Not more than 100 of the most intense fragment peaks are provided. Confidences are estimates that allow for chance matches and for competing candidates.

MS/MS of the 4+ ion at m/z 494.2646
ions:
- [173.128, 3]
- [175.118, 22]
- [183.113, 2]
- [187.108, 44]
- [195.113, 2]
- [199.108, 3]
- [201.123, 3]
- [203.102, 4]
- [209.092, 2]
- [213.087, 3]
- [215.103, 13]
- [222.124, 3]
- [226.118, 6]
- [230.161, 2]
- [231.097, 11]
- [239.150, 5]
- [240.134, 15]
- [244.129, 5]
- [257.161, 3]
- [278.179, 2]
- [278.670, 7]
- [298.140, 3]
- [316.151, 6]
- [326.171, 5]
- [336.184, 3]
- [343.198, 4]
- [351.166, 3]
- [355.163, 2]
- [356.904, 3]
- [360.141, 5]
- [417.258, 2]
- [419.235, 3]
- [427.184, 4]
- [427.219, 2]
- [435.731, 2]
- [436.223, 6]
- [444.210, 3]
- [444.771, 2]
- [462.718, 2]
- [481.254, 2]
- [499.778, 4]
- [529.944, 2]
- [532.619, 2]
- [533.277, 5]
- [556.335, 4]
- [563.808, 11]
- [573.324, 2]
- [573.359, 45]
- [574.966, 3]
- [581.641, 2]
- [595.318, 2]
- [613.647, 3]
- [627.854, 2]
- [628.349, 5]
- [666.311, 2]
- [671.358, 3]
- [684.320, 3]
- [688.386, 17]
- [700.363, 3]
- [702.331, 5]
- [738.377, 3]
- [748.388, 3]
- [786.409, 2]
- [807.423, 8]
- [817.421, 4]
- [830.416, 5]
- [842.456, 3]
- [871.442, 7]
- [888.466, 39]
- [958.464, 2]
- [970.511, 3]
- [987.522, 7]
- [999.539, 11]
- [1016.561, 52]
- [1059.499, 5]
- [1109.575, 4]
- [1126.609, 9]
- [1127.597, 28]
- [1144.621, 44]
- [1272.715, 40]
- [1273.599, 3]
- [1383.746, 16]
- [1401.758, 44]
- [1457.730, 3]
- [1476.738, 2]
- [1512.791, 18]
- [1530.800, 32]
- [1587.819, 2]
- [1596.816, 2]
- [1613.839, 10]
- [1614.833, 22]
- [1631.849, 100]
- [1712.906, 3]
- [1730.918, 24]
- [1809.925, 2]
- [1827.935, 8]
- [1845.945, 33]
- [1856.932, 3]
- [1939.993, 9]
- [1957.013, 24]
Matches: {"KDVTEEKQKAEDNKRR": "99%"}
PTMs: none
Elemental formula: C80H140N28O30
Error: +0.1 ppm
Matched intensity: 84%
Cleavages seen: 14 of 15
From protein: U3 small nucleolar RNA-associated protein 13 C-terminal domain-containing protein (CELE_Y53C12B.1, O18215)
Organism: Caenorhabditis elegans
What each peak is: 1631.849 [y13], 1016.561 [y8], 573.359 [y4], 187.108 [int(DV-CO)], 1401.758 [y11], 1144.621 [y9], 1272.715 [y10], 888.466 [y7], 1845.945 [y15], 1530.800 [y12], 1127.597 [y9-NH3], 1730.918 [y14], 1614.833 [y13-NH3], 175.118 [y1], 1512.791 [y12-H2O], 688.386 [y5], 1383.746 [y11-H2O], 215.103 [int(DV)], 999.539 [y8-NH3], 563.808 [y9-H2O 2+], 231.097 [int(TE)], 1613.839 [y13-H2O], 1126.609 [y9-H2O], 1827.935 [y15-H2O], 807.423 [y13-H2O 2+], 871.442 [y7-NH3], 278.670 [y4-NH3 2+], 987.522 [p 2+], 226.118 [b2-H2O], 436.223 [y7-NH3 2+], 316.151 [int(DVT)], 244.129 [b2], 360.141 [int(TEE)], 628.349 [y10-NH3 2+], 326.171 [b3-NH3], 702.331 [b6], 343.198 [b3], 817.421 [y6], 556.335 [y4-NH3], 499.778 [y8-H2O 2+], 203.102 [int(TE-CO)], 671.358 [y5-NH3], 684.320 [b6-H2O], 173.128 [int(VT-CO)], 1712.906 [y14-H2O], 336.184 [y5-NH3 2+], 444.210 [int(KAED)], 298.140 [int(DVT-H2O)], 213.087 [int(TE-H2O)], 257.161 [int(KQ)], 201.123 [int(VT)], 627.854 [y10-H2O 2+], 427.219 [b4-NH3], 230.161 [y3 2+], 435.731 [y7-H2O 2+], 183.113 [int(VT-H2O)]

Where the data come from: Species sampled: Caenorhabditis elegans. Sample details: strain: syp-4::ha(ie29); gfp::cosa-1(meIs8); genotype: HA-tagged SYP-4, GFP-tagged COSA-1; material: meiotic nuclei from germline; time: young adult (48 hours after L1); medium: peptone-enriched nematode growth medium with E. coli OP50; treatment: bait: anti-HA antibody (SYP-4::HA); extract: anti-HA immunoprecipitation, in-gel digestion. The protease here was chymotrypsin.